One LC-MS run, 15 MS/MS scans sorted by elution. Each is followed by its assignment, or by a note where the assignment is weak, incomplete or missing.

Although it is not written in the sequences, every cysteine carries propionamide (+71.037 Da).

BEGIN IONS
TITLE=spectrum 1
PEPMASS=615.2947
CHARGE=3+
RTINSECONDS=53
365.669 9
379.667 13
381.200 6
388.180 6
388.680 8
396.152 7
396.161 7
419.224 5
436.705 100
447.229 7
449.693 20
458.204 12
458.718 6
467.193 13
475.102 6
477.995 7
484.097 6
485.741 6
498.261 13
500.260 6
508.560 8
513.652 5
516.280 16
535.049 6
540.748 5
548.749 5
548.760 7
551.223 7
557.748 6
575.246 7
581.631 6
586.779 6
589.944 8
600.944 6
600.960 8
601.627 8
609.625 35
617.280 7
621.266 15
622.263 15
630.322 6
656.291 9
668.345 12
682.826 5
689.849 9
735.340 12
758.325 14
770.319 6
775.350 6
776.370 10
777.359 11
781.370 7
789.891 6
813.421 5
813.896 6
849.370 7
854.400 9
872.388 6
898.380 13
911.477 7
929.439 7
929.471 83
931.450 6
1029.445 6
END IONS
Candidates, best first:
1) HEEAPGHR[Deamidated]PTTNPNASK, 90%
Matched peaks: 929.471 (y9) | 609.625 (p-NH3 3+) | 449.693 (b8-NH3 2+) | 516.280 (y5) | 621.266 (b6) | 758.325 (b7) | 498.261 (y5-H2O) | 898.380 (b8-NH3) | 379.667 (b7 2+) | 467.193 (b4) | 458.204 (b8 2+) | 656.291 (b12-NH3 2+) | 396.152 (b3) | 630.322 (y6) | 419.224 (y4) | 548.749 (b10-NH3 2+)

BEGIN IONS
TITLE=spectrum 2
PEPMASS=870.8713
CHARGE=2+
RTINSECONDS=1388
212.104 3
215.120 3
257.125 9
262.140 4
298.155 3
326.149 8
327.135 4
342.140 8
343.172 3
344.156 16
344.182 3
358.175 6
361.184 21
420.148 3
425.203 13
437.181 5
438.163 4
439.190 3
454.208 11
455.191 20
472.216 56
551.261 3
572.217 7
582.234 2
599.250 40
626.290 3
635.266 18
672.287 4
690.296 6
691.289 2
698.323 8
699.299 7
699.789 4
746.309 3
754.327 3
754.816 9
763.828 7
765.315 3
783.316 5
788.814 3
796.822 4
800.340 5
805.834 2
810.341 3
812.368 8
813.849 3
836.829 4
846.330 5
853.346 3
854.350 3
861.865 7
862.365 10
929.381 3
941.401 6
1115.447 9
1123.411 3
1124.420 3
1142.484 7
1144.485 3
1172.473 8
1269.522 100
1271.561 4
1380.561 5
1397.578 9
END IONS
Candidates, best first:
1) NTQQPGCENVCYDK, 99%
Matched peaks: 1269.522 (y10) | 472.216 (b4) | 599.250 (y4) | 455.191 (b4-NH3) | 635.266 (y10 2+) | 344.156 (b3) | 425.203 (y3) | 454.208 (b4-H2O) | 862.365 (p-NH3 2+) | 1397.578 (y11) | 257.125 (internal QQ) | 1115.447 (y8) | 754.816 (y12-NH3 2+) | 1172.473 (y9) | 326.149 (b3-H2O) | 812.368 (y6) | 698.323 (y5) | 861.865 (p-H2O 2+) | 699.299 (y11 2+) | 1142.484 (b10) | 572.217 (internal PGCEN) | 941.401 (y7) | 690.296 (y11-H2O 2+) | 358.175 (internal TQQ) | 800.340 (b7) | 783.316 (b7-NH3) | 1380.561 (y11-NH3) | 262.140 (y2) | 327.135 (b3-NH3) | 626.290 (b6) | 813.849 (y13 2+) | 929.381 (b8) | 551.261 (b5-H2O) | 754.327 (y12-H2O 2+)

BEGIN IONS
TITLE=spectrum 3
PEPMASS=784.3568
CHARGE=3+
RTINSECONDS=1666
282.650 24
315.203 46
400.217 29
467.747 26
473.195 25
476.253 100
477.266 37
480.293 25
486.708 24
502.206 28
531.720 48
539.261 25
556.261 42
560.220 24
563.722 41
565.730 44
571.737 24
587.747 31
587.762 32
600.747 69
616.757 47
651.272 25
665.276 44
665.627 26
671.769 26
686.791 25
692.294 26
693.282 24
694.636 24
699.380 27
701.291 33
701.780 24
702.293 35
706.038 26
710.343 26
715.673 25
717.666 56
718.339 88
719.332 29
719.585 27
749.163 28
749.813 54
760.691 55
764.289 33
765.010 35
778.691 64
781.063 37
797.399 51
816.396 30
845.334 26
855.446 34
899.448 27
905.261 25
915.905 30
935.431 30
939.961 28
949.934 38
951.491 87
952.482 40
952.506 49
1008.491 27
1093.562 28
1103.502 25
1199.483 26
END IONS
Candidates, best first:
1) AEPPKAPEQEQAAPGPAAGGEAPK + an iron(III) ion in place of three protons (+52.911 Da) (site open), 40%
Matched peaks: 476.253 (y11 2+) | 951.491 (y11) | 778.691 (p-NH3 3+) | 315.203 (y3) | 565.730 (b10 2+) | 665.276 (b12 2+) | 952.482 (y20 2+) | 1093.562 (y13)

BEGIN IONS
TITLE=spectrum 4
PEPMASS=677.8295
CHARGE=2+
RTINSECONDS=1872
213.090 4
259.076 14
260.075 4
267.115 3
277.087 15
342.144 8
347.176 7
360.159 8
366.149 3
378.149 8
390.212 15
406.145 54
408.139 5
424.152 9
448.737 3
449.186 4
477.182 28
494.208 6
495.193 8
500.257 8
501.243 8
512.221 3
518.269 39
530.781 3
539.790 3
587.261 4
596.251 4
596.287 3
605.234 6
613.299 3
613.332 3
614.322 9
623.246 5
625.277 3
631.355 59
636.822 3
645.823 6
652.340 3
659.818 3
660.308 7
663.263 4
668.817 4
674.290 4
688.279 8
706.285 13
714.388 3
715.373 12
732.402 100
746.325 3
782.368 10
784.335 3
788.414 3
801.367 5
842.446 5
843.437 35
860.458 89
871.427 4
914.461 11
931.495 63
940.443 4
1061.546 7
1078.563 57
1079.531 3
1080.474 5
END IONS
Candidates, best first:
1) EM[Oxidation]FAQTLQQSR, 99%
Matched peaks: 732.402 (y6) | 860.458 (y7) | 931.495 (y8) | 631.355 (y5) | 1078.563 (y9) | 406.145 (b3-H2O) | 518.269 (y4) | 843.437 (y7-NH3) | 477.182 (b4-H2O) | 277.087 (b2) | 390.212 (y3) | 259.076 (b2-H2O) | 706.285 (b6-H2O) | 715.373 (y6-NH3) | 914.461 (y8-NH3) | 424.152 (b3) | 614.322 (y5-NH3) | 500.257 (y4-H2O) | 360.159 (b3-CH4SO) | 501.243 (y4-NH3) | 495.193 (b4) | 1061.546 (y9-NH3) | 494.208 (internal M[Oxidation]FAQ) | 645.823 (p-CH4SO 2+) | 605.234 (b5-H2O) | 842.446 (y7-H2O) | 623.246 (b5) | 668.817 (p-H2O 2+) | 213.090 (b2-CH4SO) | 530.781 (y9-H2O 2+) | 539.790 (y9 2+) | 714.388 (y6-H2O) | 366.149 (internal M[Oxidation]FA) | 613.332 (y5-H2O) | 613.299 (y10 2+)

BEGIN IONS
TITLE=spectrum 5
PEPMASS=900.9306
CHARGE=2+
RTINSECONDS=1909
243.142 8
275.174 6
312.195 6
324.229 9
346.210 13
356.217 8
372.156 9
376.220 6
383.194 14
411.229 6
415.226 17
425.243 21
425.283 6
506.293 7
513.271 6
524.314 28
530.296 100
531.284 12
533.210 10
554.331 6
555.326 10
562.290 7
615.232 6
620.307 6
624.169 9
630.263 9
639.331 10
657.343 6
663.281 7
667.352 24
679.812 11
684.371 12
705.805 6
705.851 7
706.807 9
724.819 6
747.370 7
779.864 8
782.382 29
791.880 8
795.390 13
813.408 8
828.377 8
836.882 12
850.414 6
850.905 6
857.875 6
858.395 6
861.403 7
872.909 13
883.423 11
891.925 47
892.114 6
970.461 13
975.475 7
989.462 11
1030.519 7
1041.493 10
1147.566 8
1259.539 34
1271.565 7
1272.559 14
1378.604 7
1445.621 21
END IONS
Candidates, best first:
1) TPIIEEEQNNAAN[Deamidated]TQK, 80%
Matched peaks: 891.925 (p-H2O 2+) | 989.462 (y9) | 679.812 (y12-H2O 2+) | 861.403 (y8) | 562.290 (y5) | 747.370 (y7) | 275.174 (y2) | 425.283 (b4) | 312.195 (b3) | 376.220 (y3) | 850.414 (y15 2+) | 554.331 (b5)

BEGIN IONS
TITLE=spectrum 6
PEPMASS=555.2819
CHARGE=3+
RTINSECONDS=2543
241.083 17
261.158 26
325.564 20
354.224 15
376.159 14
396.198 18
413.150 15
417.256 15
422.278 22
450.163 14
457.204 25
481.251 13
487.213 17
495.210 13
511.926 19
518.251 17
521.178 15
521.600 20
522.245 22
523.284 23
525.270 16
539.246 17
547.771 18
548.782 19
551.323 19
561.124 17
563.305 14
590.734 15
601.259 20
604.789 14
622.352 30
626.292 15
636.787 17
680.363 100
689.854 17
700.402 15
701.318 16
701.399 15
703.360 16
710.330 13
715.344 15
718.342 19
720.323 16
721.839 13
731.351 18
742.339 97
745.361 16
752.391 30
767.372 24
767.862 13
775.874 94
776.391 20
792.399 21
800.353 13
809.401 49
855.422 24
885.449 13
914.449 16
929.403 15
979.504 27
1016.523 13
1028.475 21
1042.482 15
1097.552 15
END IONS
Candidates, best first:
1) IPGTSNN[Deamidated]GLEEEFKK, 95%
Matched peaks: 680.363 (y5) | 742.339 (b8) | 775.874 (y14 2+) | 809.401 (y6) | 979.504 (y8) | 457.204 (internal PGTSN) | 767.372 (y14-NH3 2+) | 855.422 (b9) | 422.278 (y3) | 718.342 (y13-H2O 2+) | 551.323 (y4) | 396.198 (y6-H2O 2+) | 547.771 (y9 2+) | 604.789 (y10 2+) | 481.251 (y8-H2O 2+)

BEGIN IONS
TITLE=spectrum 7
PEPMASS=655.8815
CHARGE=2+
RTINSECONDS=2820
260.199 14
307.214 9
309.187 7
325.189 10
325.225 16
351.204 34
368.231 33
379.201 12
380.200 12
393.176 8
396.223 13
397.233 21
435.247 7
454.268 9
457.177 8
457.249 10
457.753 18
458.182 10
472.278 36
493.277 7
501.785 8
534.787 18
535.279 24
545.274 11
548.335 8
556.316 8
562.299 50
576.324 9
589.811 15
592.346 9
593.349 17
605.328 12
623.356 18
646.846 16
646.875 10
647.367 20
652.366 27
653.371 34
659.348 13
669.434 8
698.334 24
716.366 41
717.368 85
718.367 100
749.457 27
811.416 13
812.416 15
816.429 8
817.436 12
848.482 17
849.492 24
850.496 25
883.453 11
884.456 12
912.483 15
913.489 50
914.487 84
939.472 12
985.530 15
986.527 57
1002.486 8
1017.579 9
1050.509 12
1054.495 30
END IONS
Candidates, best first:
1) KPVPDLVPGNFK, 40%
Matched peaks: 986.527 (y9) | 562.299 (y5) | 749.457 (b7) | 647.367 (p-NH3 2+) | 534.787 (y10-NH3 2+) | 325.225 (b3) | 545.274 (y5-NH3) | 646.875 (p-H2O 2+) | 307.214 (b3-H2O) | 1017.579 (b10)

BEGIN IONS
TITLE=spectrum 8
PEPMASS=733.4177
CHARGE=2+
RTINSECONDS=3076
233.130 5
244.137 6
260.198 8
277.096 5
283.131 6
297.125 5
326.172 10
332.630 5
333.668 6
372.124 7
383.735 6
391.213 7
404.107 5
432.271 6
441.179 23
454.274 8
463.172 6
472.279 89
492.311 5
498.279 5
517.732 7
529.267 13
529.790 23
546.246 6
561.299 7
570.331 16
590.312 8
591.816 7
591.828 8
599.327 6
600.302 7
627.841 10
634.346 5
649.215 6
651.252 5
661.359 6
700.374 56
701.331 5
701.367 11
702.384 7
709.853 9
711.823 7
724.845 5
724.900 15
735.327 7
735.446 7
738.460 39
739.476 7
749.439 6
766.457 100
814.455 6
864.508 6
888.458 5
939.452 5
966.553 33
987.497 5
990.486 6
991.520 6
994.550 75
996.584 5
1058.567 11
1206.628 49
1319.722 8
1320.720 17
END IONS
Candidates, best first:
1) RLQTAPVPMPDLK, 60%
Matched peaks: 766.457 (b7) | 472.279 (y4) | 994.550 (b9) | 700.374 (y6) | 1206.628 (b11) | 441.179 (internal PMPD) | 570.331 (b5) | 724.900 (p-NH3 2+) | 326.172 (internal PDL) | 454.274 (y4-H2O) | 590.312 (y11-NH3 2+) | 1319.722 (b12) | 260.198 (y2) | 391.213 (y7-H2O 2+) | 749.439 (b7-NH3) | 383.735 (b7 2+)

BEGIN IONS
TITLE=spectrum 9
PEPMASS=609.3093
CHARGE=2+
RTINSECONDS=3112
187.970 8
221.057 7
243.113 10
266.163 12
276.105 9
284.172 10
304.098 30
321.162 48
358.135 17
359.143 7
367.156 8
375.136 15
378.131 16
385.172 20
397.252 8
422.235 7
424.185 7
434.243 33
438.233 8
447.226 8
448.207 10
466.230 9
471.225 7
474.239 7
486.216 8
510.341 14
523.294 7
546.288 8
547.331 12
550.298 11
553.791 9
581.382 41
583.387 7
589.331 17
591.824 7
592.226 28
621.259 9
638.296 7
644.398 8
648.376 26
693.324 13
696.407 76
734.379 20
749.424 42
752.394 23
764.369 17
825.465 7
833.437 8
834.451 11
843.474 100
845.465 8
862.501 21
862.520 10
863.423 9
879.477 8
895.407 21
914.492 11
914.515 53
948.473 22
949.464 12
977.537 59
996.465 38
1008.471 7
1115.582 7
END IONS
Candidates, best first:
1) DGMAFN[Deamidated]ALIHK, 99%
Matched peaks: 843.474 (y7) | 696.407 (y6) | 914.515 (y8) | 581.382 (y5) | 304.098 (b3) | 375.136 (b4) | 510.341 (y4) | 266.163 (y2-H2O) | 284.172 (y2) | 276.105 (a3) | 397.252 (y3) | 447.226 (internal FN[Deamidated]AL) | 422.235 (y7 2+)

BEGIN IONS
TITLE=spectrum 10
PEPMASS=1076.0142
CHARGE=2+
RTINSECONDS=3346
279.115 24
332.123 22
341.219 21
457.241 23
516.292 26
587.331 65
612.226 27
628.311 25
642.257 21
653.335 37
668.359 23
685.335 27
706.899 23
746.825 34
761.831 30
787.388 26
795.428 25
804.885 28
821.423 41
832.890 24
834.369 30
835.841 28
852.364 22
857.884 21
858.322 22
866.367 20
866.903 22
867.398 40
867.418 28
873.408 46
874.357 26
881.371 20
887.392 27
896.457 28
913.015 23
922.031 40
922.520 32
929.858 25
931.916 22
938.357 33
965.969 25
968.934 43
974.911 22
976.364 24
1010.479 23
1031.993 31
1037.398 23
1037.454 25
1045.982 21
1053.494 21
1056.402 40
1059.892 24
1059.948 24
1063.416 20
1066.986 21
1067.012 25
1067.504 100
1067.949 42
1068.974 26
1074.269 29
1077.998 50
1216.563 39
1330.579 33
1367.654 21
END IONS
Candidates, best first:
1) LTGFHETSNIN[Deamidated]DFSAGVANR, 20%
2) LTGFHETSN[Deamidated]INDFSAGVANR, 20%
Matched peaks, taking the likeliest candidate: 1067.504 (p-NH3 2+) | 587.331 (y6) | 873.408 (b8) | 968.934 (y18 2+) | 821.423 (y8) | 867.398 (y16 2+ 13C) | 1330.579 (b12) | 887.392 (b17-H2O 2+) | 685.335 (b6) | 516.292 (y5) | 1067.012 (p-H2O 2+) | 1010.479 (y19-H2O 2+) | 866.903 (y16 2+) | 931.916 (b18 2+) | 857.884 (y16-H2O 2+)

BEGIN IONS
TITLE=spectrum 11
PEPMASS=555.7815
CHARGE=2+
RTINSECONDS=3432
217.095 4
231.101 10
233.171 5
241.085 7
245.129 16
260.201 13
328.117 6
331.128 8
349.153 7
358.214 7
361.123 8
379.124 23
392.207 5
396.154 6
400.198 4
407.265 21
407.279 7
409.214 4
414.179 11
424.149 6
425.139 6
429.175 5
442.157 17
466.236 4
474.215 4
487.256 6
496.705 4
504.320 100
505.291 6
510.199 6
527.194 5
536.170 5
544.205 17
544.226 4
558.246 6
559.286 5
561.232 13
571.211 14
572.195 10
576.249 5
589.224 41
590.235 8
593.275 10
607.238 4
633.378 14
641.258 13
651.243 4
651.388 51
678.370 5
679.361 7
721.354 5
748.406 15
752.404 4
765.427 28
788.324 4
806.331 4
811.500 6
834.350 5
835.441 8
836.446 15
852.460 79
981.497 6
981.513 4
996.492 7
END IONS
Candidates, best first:
1) EESNFPFIK, 99%
Matched peaks: 504.320 (y4) | 852.460 (y7) | 651.388 (y5) | 589.224 (b5-H2O) | 765.427 (y6) | 407.265 (y3) | 442.157 (b4-H2O) | 245.129 (internal FP) | 748.406 (y6-NH3) | 260.201 (y2) | 231.101 (a2) | 835.441 (y7-NH3) | 241.085 (b2-H2O) | 358.214 (internal PFI) | 349.153 (internal SNF) | 981.497 (y8) | 328.117 (b3-H2O) | 607.238 (b5)

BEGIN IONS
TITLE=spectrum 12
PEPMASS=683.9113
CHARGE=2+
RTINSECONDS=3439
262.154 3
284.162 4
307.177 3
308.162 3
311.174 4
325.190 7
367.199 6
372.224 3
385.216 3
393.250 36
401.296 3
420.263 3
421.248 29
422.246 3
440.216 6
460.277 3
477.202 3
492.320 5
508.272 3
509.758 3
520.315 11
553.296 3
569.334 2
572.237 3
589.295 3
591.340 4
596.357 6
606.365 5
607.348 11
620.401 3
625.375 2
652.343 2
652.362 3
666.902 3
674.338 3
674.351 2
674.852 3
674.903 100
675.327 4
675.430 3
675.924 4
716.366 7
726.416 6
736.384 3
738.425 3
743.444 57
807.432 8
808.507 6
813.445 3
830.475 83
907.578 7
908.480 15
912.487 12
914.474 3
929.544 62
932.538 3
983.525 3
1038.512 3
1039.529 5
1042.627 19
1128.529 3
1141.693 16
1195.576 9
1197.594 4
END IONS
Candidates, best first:
1) QPVIVSPSGTILR, 90%
Matched peaks: 674.903 (p-H2O 2+) | 830.475 (y8) | 929.544 (y9) | 743.444 (y7) | 421.248 (b4-NH3) | 1042.627 (y10) | 1141.693 (y11) | 607.348 (b6-NH3) | 520.315 (b5-NH3) | 325.190 (b3) | 726.416 (y7-NH3) | 606.365 (b6-H2O) | 284.162 (internal VSP) | 307.177 (b3-H2O) | 372.224 (y7 2+) | 813.445 (y8-NH3) | 308.162 (b3-NH3) | 420.263 (b4-H2O) | 569.334 (internal PSGTIL)

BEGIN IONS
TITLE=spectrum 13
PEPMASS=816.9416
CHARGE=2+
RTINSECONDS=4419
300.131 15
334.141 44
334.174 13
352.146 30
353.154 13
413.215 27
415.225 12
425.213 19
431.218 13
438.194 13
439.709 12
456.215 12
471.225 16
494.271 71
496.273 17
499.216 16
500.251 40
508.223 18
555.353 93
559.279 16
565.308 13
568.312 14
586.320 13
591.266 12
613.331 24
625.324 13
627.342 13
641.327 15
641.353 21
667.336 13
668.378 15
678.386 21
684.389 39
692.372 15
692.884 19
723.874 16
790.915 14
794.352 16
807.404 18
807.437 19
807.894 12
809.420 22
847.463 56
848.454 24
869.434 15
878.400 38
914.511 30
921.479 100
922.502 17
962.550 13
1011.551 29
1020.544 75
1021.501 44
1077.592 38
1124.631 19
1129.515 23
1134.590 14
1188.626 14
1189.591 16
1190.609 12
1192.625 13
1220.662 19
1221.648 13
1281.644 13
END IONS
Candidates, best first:
1) IGNQSLVNELAFTAR, 99%
Matched peaks: 921.479 (y8) | 1020.544 (y9) | 494.271 (y4) | 500.251 (b5) | 413.215 (b4) | 613.331 (b6) | 809.420 (b8-NH3) | 678.386 (y6) | 807.437 (y7) | 1220.662 (y11) | 300.131 (internal GNQ) | 565.308 (y5)

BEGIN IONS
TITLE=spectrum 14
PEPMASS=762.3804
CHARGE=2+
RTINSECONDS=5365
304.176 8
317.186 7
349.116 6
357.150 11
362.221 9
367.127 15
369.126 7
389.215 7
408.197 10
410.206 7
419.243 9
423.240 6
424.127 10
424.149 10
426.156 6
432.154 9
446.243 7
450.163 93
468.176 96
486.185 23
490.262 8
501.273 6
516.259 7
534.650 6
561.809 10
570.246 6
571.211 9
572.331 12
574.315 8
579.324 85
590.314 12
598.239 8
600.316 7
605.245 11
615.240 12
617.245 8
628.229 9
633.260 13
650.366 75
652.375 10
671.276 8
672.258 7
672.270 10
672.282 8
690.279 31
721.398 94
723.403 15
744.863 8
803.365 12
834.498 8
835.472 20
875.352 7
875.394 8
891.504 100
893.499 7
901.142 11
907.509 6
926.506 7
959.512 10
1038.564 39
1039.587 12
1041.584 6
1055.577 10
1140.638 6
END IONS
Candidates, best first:
1) AN[Ammonia-loss]DTTFGLAAGVFTR, 70%
Matched peaks: 891.504 (y9) | 468.176 (b5-H2O) | 721.398 (y7) | 579.324 (y5) | 650.366 (y6) | 1038.564 (y10) | 690.279 (b7) | 486.185 (b5) | 367.127 (b4-H2O) | 633.260 (b6) | 615.240 (b6-H2O) | 803.365 (b8) | 561.809 (y11-NH3 2+) | 834.498 (y8) | 672.258 (b7-H2O) | 423.240 (y3)

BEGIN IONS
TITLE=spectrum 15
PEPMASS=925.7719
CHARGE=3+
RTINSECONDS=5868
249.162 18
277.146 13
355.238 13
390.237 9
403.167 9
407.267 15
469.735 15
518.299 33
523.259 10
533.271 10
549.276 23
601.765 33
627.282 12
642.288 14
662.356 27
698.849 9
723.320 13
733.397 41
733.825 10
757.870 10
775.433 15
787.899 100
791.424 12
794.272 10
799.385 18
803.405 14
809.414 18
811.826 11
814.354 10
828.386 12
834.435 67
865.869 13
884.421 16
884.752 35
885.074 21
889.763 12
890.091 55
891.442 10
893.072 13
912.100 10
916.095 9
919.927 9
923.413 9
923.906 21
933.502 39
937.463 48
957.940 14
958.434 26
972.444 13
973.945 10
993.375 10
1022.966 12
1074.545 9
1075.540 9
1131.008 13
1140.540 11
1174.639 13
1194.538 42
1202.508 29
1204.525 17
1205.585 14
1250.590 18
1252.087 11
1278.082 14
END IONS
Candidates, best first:
1) YLLQYQEPIPCEQLVTALCDIK with an iron(III) ion in place of three protons (+52.911 Da) (unlocalised), 40%
Matched peaks: 787.899 (y13 2+) | 834.435 (y7) | 733.397 (y6) | 933.502 (y8) | 518.299 (b4) | 662.356 (y5) | 549.276 (y4) | 809.414 (b6) | 249.162 (a2) | 642.288 (internal PCEQL) | 1174.639 (y10) | 791.424 (b6-H2O) | 533.271 (internal LQYQ) | 390.237 (b3) | 403.167 (internal LCD)

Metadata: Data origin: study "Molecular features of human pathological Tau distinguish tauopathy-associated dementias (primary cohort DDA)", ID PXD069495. Taxon: Homo sapiens. Recorded for this sample: material: cerebral cortex; clinical group: Alzheimer disease; extract: sarkosyl-insoluble fraction. Digestion enzyme: trypsin. Mass spectrometer: timsTOF Pro.